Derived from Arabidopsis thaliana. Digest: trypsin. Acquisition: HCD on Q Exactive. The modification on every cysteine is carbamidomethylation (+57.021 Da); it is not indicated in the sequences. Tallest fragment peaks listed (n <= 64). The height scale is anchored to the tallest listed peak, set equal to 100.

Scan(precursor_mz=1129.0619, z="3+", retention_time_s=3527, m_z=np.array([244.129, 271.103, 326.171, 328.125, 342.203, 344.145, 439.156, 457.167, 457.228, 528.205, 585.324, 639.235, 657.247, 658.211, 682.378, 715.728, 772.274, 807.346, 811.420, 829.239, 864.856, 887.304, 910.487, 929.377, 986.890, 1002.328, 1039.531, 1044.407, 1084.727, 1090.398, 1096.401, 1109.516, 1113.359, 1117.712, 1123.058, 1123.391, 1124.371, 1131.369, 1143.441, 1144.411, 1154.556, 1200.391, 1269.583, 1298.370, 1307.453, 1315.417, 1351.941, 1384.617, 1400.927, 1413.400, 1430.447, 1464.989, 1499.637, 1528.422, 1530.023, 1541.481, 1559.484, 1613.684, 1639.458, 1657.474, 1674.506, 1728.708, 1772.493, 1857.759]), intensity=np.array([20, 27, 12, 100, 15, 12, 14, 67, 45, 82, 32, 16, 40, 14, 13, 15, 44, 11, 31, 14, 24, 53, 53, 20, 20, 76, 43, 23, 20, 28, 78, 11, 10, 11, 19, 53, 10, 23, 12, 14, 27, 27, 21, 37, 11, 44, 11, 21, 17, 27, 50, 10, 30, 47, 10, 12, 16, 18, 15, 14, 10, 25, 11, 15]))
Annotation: 271.103 -> y2 +HD, 328.125 -> y3 +G, 457.167 -> y4 +E, 528.205 -> y5 +A, 657.247 -> y6 +E, 772.274 -> y7 +D, 887.304 -> y8 +D, 1002.328 -> y9 +D, 1131.369 -> y10 +E, 1298.370 -> y11 +S[+79.9663], 1413.400 -> y12 +D, 1528.422 -> y13 +D, 1657.474 -> y14 +E, 829.239 -> y14^2+, 1772.493 -> y15 +D, 1400.927 -> y24^2+, 342.203 -> b3 +IDL, 457.228 -> b4 +D, 585.324 -> b5 +K, 682.378 -> b6 +P, 811.420 -> b7 +E, 910.487 -> b8 +V, 1039.531 -> b9 +E, 1154.556 -> b10 +D, 1269.583 -> b11 +D, 1384.617 -> b12 +D, 1499.637 -> b13 +D, 1613.684 -> b14 +N, 807.346 -> b14^2+, 1728.708 -> b15 +D, 864.856 -> b15^2+, 1857.759 -> b16 +E, 929.377 -> b16^2+, 986.890 -> b17^2+ +D, 1044.407 -> b18^2+ +D, 1307.453 -> b22^2+, 439.156 -> y4-H2O, 639.235 -> y6-H2O, 1113.359 -> y10-H2O, 1200.391 -> y11-H3PO4, 1315.417 -> y12-H3PO4, 658.211 -> y12-H3PO4^2+, 1430.447 -> y13-H3PO4, 715.728 -> y13-H3PO4^2+, 1559.484 -> y14-H3PO4, 1639.458 -> y14-H2O, 1674.506 -> y15-H3PO4, 1351.941 -> y24-H3PO4^2+, 1143.441 -> b20-H3PO4^2+, 1096.401 -> precursor-H3PO4^3+, 1123.058 -> precursor-H2O^3+, 1123.391 -> precursor-NH3^3+, 244.129 -> int. DK, 326.171 -> int. PEV, 344.145 -> int. DLD
Candidate peptides:
1. IDLDKPEVEDDDDNDEDDS[+79.9663]EDDDEAEGHD | 0.99
Error: +1.3 ppm | Matched intensity: 93% | Bonds covered: 25 of 28 | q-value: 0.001 | Protein match: Nascent polypeptide-associated complex subunit alpha-like protein 3 (At5g13850, Q6ICZ8) | Order not fixed by the main ion series: I1-L3, H28-D29